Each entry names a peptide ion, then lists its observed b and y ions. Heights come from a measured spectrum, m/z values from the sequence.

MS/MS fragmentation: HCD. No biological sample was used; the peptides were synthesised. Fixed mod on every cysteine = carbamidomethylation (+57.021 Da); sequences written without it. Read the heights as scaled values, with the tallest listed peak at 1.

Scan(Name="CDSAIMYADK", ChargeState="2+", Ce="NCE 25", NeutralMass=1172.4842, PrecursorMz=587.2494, msms=[(147.113, 0.080, "y1"), (262.140, 0.150, "y2"), (276.065, 0.590, "b2"), (333.177, 0.240, "y3"), (363.097, 0.290, "b3"), (434.134, 0.230, "b4"), (496.240, 0.360, "y4"), (547.218, 0.140, "b5"), (627.281, 0.760, "y5"), (678.259, 0.060, "b6"), (740.365, 0.610, "y6"), (811.402, 0.370, "y7"), (841.322, 0.030, "b7"), (898.434, 1.000, "y8"), (912.359, 0.010, "b8"), (1013.461, 0.240, "y9")])

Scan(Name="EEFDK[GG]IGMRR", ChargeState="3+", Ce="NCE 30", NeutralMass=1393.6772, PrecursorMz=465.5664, msms=[(175.119, 0.080, "y1"), (259.092, 0.040, "b2"), (260.145, 0.170, "y4^2"), (316.687, 0.150, "y5^2"), (437.756, 0.360, "y6^2"), (495.269, 0.530, "y7^2"), (519.282, 0.030, "y4"), (568.803, 1.000, "y8^2"), (633.325, 0.150, "y9^2")])

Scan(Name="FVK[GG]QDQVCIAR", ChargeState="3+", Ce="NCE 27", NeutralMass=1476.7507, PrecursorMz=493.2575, msms=[(175.119, 0.060, "y1"), (246.156, 0.110, "y2"), (247.144, 0.130, "b2"), (260.139, 0.080, "y4^2"), (309.673, 0.050, "y5^2"), (359.240, 0.180, "y3"), (366.687, 0.070, "b5^2"), (430.717, 0.070, "b6^2"), (431.216, 0.020, "y7^2"), (480.251, 0.020, "b7^2"), (489.282, 0.040, "b3"), (519.271, 1.000, "y4"), (616.314, 0.340, "y9^2"), (616.808, 0.190, "b9^2"), (618.339, 0.390, "y5"), (665.848, 0.050, "y10^2"), (732.367, 0.060, "b5"), (746.398, 0.060, "y6"), (860.426, 0.120, "b6"), (861.425, 0.140, "y7"), (959.495, 0.030, "b7"), (989.483, 0.030, "y8")])

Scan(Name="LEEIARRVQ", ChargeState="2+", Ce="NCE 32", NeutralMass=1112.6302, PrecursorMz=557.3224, msms=[(147.076, 1.000, "y1"), (243.134, 0.460, "b2"), (246.145, 0.090, "y2"), (371.738, 0.350, "y6^2"), (372.177, 0.300, "b3"), (402.246, 0.140, "y3"), (434.754, 0.570, "b7^2"), (436.259, 0.780, "y7^2"), (484.288, 0.280, "b8^2"), (500.780, 0.110, "y8^2")])

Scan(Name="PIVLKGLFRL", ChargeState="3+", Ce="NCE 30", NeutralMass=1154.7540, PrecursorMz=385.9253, msms=[(211.144, 0.360, "b2"), (288.203, 0.040, "y2"), (310.213, 0.330, "b3"), (367.240, 0.330, "y6^2"), (423.297, 0.050, "b4"), (423.782, 0.170, "y7^2"), (435.271, 0.360, "y3"), (473.316, 0.220, "y8^2"), (529.858, 0.160, "y9^2"), (548.355, 0.100, "y4"), (605.377, 1.000, "y5"), (733.472, 0.430, "y6"), (846.556, 0.240, "y7"), (945.624, 0.030, "y8")])

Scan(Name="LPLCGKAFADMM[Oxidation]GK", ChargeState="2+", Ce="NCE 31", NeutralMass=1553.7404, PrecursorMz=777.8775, msms=[(147.113, 0.085, "y1"), (204.134, 0.255, "y2"), (211.144, 0.447, "b2"), (324.228, 0.128, "b3"), (351.170, 0.170, "y3"), (482.210, 0.298, "y4"), (484.259, 0.149, "b4"), (536.252, 0.021, "y10^2"), (541.280, 0.043, "b5"), (597.237, 0.085, "y5"), (616.267, 0.277, "y11^2"), (668.274, 0.106, "y6"), (669.375, 0.149, "b6"), (672.809, 0.213, "y12^2"), (721.335, 1.000, "y13^2"), (740.412, 0.106, "b7"), (815.343, 0.170, "y7"), (886.380, 0.234, "y8"), (958.518, 0.064, "b9"), (1014.475, 0.043, "y9"), (1071.496, 0.234, "y10"), (1073.545, 0.170, "b10"), (1204.585, 0.064, "b11"), (1231.527, 0.213, "y11"), (1344.611, 0.170, "y12"), (1351.621, 0.021, "b12")])

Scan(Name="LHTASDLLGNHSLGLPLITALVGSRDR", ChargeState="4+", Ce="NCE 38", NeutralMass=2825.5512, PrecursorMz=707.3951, msms=[(175.119, 0.420, "y1"), (251.150, 1.000, "b2"), (345.188, 0.040, "y6^2"), (352.198, 0.110, "b3"), (401.730, 0.020, "y7^2"), (437.249, 0.020, "y8^2"), (487.773, 0.050, "y9^2"), (533.279, 0.020, "y4"), (544.315, 0.030, "y10^2"), (580.296, 0.030, "b11^2"), (590.300, 0.060, "y5"), (600.857, 0.020, "y11^2"), (602.351, 0.050, "y17^3"), (625.294, 0.070, "b6"), (640.366, 0.020, "y18^3"), (649.383, 0.390, "y12^2"), (659.373, 0.040, "y19^3"), (680.354, 0.030, "b13^2"), (689.369, 0.050, "y6"), (697.067, 0.020, "y20^3"), (705.925, 0.050, "y13^2"), (708.865, 0.030, "b14^2"), (734.436, 0.280, "y14^2"), (738.378, 0.070, "b7"), (765.407, 0.070, "b15^2"), (790.978, 0.170, "y15^2"), (794.444, 0.020, "b24^3"), (802.453, 0.070, "y7"), (825.794, 0.020, "y24^3"), (834.494, 0.420, "y16^2"), (851.462, 0.050, "b8"), (870.476, 0.020, "b17^2"), (873.490, 0.060, "y8"), (903.023, 0.080, "y17^2"), (908.484, 0.030, "b9"), (960.045, 0.030, "y18^2"), (974.538, 0.080, "y9"), (988.555, 0.200, "y19^2"), (1022.527, 0.020, "b10"), (1045.097, 0.050, "y20^2"), (1101.640, 0.020, "y21^2"), (1202.669, 0.040, "y23^2"), (1297.759, 0.050, "y12")])

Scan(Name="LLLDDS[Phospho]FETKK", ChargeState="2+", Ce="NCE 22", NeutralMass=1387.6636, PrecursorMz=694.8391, msms=[(147.113, 0.080, "y1"), (227.175, 0.600, "b2"), (275.208, 0.040, "y2"), (340.259, 0.090, "b3"), (376.255, 0.080, "y3"), (455.286, 0.070, "b4"), (570.313, 0.060, "b5"), (581.755, 1.000, "y9^2"), (638.297, 0.260, "y10^2"), (652.366, 0.070, "y5"), (819.365, 0.100, "y6"), (934.392, 0.150, "y7"), (1049.419, 0.360, "y8"), (1162.503, 0.620, "y9")])

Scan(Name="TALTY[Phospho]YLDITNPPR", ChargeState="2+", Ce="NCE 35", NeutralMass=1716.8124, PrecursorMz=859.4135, msms=[(173.092, 0.490, "b2"), (175.119, 0.260, "y1"), (272.172, 0.110, "y2"), (286.176, 0.140, "b3"), (369.224, 1.000, "y3"), (483.267, 0.260, "y4"), (584.315, 0.490, "y5"), (697.399, 0.650, "y6"), (812.426, 0.830, "y7"), (925.510, 0.520, "y8"), (1088.573, 0.820, "y9"), (1331.603, 0.300, "y10"), (1432.651, 0.230, "y11")])

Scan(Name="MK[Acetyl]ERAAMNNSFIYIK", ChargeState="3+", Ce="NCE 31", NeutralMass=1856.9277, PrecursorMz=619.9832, msms=[(147.113, 0.740, "y1"), (260.197, 0.510, "y2"), (302.153, 0.110, "b2"), (329.671, 0.120, "b5^2"), (365.189, 0.430, "b6^2"), (423.260, 0.720, "y3"), (487.731, 0.330, "b8^2"), (536.344, 0.370, "y4"), (544.752, 0.100, "b9^2"), (588.268, 0.140, "b10^2"), (658.334, 0.130, "b5"), (683.413, 0.560, "y5"), (714.377, 0.100, "y12^2"), (729.371, 1.000, "b6"), (778.898, 0.650, "y13^2"), (860.412, 0.720, "b7"), (863.951, 0.490, "y14^2"), (884.488, 0.330, "y7"), (974.455, 0.440, "b8"), (998.531, 0.160, "y8")])

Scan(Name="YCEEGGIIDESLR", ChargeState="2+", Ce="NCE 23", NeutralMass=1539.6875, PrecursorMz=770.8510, msms=[(175.119, 0.140, "y1"), (288.203, 0.040, "y2"), (324.101, 0.580, "b2"), (375.235, 0.200, "y3"), (453.144, 0.310, "b3"), (504.278, 0.280, "y4"), (582.186, 0.350, "b4"), (609.304, 0.070, "y11^2"), (619.305, 0.430, "y5"), (639.208, 0.040, "b5"), (689.319, 0.620, "y12^2"), (696.229, 0.050, "b6"), (732.389, 0.650, "y6"), (809.313, 0.220, "b7"), (845.473, 0.140, "y7"), (902.494, 0.410, "y8"), (922.398, 0.160, "b8"), (959.516, 1.000, "y9"), (1037.424, 0.100, "b9"), (1088.558, 0.600, "y10"), (1166.467, 0.080, "b10"), (1217.601, 0.880, "y11"), (1366.583, 0.070, "b12"), (1377.631, 0.100, "y12")])

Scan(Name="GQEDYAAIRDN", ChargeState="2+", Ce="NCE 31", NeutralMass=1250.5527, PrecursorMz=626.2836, msms=[(133.061, 0.300, "y1"), (186.087, 0.870, "b2"), (248.088, 0.050, "y2"), (315.130, 0.160, "b3"), (404.189, 0.490, "y3"), (430.157, 0.130, "b4"), (517.273, 0.380, "y4"), (588.310, 0.800, "y5"), (593.220, 0.070, "b5"), (659.347, 1.000, "y6"), (664.257, 0.040, "b6"), (735.294, 0.040, "b7"), (822.410, 0.550, "y7"), (848.378, 0.040, "b8"), (937.437, 0.520, "y8"), (1004.480, 0.040, "b9"), (1066.480, 0.660, "y9")])

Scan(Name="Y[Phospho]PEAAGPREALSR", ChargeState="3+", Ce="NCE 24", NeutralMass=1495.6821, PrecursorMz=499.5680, msms=[(341.090, 0.356, "b2"), (414.738, 0.068, "y7^2"), (443.249, 0.288, "y8^2"), (470.132, 0.041, "b3"), (478.767, 0.480, "y9^2"), (514.286, 0.726, "y10^2"), (541.169, 0.082, "b4"), (578.807, 1.000, "y11^2"), (612.207, 0.055, "b5"), (627.333, 0.397, "y12^2")])